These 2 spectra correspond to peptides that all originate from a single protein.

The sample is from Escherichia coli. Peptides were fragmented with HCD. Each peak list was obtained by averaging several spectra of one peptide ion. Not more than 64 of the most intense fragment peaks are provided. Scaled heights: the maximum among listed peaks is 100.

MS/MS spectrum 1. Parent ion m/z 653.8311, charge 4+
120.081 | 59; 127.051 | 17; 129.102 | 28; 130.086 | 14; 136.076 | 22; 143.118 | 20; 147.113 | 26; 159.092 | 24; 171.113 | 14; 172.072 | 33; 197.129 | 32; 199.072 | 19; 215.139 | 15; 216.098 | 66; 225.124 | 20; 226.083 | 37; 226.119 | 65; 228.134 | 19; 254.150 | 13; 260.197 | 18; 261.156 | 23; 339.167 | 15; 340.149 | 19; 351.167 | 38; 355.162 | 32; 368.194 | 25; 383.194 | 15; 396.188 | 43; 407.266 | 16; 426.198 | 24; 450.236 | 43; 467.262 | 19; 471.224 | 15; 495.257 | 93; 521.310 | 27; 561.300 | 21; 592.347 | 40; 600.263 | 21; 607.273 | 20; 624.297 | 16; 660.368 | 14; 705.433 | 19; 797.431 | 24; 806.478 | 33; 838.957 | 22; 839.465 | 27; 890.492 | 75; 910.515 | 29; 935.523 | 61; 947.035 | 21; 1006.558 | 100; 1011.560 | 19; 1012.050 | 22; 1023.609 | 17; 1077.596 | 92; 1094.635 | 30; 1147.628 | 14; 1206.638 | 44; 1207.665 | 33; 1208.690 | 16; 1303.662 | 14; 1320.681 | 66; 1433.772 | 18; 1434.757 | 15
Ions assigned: y1 +K 147.113; y2 +L 260.197; y3 +F 407.266; y4 +N 521.310; y4²⁺ 261.156; y5 +A 592.347; y6 +L 705.433; y7 +T 806.478; y8 +E 935.523; y9 +A 1006.558; y10 +A 1077.596; y11 +E 1206.638; y12 +N 1320.681; y13 +L 1433.772; y1-H2O 129.102; y1-NH3 130.086; y12-NH3 1303.662; int(TL-H2O) 197.129; int(TL) 215.139; int(LN) 228.134; int(NELN) 471.224; imm. F 120.081; imm. Y 136.076; y13 M+1 1434.757
Peptide call: M(ox)YQDLIRNELNEAAETLANFLK [secure]

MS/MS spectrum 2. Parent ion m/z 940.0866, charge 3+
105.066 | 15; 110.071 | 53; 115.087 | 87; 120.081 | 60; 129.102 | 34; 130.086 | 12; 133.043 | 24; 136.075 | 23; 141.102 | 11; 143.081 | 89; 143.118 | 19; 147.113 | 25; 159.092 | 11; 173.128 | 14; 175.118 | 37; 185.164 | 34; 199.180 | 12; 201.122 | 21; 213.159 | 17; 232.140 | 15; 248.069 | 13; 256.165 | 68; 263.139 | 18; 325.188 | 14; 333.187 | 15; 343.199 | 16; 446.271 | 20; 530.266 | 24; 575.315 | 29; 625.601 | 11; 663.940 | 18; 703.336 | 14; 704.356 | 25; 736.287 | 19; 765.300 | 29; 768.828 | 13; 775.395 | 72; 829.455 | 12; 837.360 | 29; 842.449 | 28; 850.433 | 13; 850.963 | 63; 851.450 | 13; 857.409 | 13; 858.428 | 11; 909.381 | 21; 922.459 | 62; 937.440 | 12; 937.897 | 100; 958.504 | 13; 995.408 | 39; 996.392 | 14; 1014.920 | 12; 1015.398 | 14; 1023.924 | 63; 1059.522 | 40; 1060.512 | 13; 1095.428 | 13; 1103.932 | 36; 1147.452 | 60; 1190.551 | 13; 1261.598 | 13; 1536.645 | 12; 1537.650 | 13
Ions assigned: y1 +R 175.118; y2 +G 232.140; y3 +T 333.187; y4 +L 446.271; y5 +E 575.315; y6 +E 704.356; y7 +A 775.395; y8 +F 922.459; y9 +H 1059.522; y9²⁺ 530.266; y10 +M 1190.551; y11 +A 1261.598; y13 +C(cam)D 1536.645; y13²⁺ 768.828; y14²⁺ +H 837.360; y16²⁺ +GS 909.381; y17²⁺ +G 937.897; y19-NH3²⁺ 1014.920; imm. H 110.071; imm. F 120.081; imm. C(cam) 133.043; y9 M+1 1060.512; y13 M+1 1537.650
Peptide call: AGGKVLSC(cam)GNGGSHC(cam)DAMHFAEELTGR [secure]

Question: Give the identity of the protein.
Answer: Phosphoheptose isomerase (gmhA, P63224).

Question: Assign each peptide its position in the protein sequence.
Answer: MYQDLIRNELNEAAETLANFLK (1-22), AGGKVLSCGNGGSHCDAMHFAEELTGR (43-69).

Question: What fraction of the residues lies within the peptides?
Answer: Covered: 49 of 192 residues = 26%.